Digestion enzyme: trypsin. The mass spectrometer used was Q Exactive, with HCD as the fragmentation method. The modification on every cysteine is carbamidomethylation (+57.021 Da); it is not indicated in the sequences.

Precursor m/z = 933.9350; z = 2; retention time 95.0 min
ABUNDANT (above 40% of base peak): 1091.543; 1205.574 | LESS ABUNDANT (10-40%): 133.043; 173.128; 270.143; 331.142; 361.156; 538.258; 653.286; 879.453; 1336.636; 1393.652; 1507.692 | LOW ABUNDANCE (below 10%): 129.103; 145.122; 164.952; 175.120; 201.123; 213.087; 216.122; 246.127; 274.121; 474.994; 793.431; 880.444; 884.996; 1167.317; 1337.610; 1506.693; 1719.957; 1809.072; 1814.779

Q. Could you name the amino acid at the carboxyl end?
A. R, that is, arginine.

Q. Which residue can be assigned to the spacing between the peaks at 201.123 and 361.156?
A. Spacing 160.033 -> cysteine (C) with carbamidomethylation, residue mass 160.031.

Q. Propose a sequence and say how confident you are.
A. SICLGMNPDILDAYER
Chance of being right: 99%
Next best: n/a

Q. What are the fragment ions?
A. {"1091.543": "y9", "1205.574": "y10", "538.258": "y4", "1393.652": "y12", "879.453": "y7", "361.156": "b3", "331.142": "int. CLG", "1336.636": "y11", "173.128": "a2", "653.286": "y5", "133.043": "imm. C(cam)", "274.121": "int. IC", "246.127": "int. IC-CO", "201.123": "b2", "175.120": "y1", "213.087": "int. PD"}

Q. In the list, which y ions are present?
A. y1, y4, y5, y7, y9, y10, y11 and y12.

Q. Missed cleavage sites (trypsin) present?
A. No, none.